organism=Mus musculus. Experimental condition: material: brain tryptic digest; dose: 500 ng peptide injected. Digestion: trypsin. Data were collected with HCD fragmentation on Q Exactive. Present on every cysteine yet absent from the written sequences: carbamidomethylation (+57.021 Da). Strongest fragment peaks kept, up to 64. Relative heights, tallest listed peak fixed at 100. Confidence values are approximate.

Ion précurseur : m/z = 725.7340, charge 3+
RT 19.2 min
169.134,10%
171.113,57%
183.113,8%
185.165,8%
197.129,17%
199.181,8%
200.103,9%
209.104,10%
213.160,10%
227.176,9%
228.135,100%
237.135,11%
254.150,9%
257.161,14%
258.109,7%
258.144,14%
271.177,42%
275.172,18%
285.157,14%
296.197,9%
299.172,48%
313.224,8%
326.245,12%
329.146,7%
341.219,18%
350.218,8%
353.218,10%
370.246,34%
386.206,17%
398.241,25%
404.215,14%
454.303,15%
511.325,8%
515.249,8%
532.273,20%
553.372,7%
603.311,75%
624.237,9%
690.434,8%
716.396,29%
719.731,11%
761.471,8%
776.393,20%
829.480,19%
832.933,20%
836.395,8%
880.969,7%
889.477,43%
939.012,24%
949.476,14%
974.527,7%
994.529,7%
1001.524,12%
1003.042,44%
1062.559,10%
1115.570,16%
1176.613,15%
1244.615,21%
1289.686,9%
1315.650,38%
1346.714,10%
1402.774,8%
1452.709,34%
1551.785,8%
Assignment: GLGAVILVHAENGDLIAQEQK
Estimated probability: 99%
Calculated monoisotopic mass: 2174.1695 Da
Error: +4.9 ppm
Bonds covered: 17 of 20
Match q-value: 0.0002
Protein match: Dihydropyrimidinase-related protein 1 (Crmp1, P97427)
Taxon: Mus musculus
Neutral mass: 2174.180 Da
Order taken from the database: G1-L2, G13-D14, Q20-K21
Marked peaks:
171.113 → b2+
185.165 → VI-CO internal
199.181 → IL-CO internal
200.103 → AQ internal
209.104 → HA internal
213.160 → VI internal
227.176 → IL internal
228.135 → b3+
237.135 → VH internal
257.161 → y2-H2O+
258.109 → QE internal
258.144 → y2-NH3+
271.177 → a4+
275.172 → y2+
299.172 → b4+
326.245 → VIL internal
329.146 → AQE internal
341.219 → LGAV internal
350.218 → LVH internal
370.246 → a5+
386.206 → y3-H2O+
398.241 → b5+
404.215 → y3+
511.325 → b6+
515.249 → y4-NH3+
532.273 → y4+
603.311 → y5+
716.396 → y6+
719.731 → precursor-H2O+++
776.393 → y14++
829.480 → y7+
832.933 → y15++
880.969 → y16-NH3++
889.477 → y16++
939.012 → y17++
974.527 → y18++
994.529 → y19-NH3++
1001.524 → y9+
1003.042 → y19++
1115.570 → y10+
1244.615 → y11+
1315.650 → y12+
1346.714 → b14+
1452.709 → y13+
1551.785 → y14+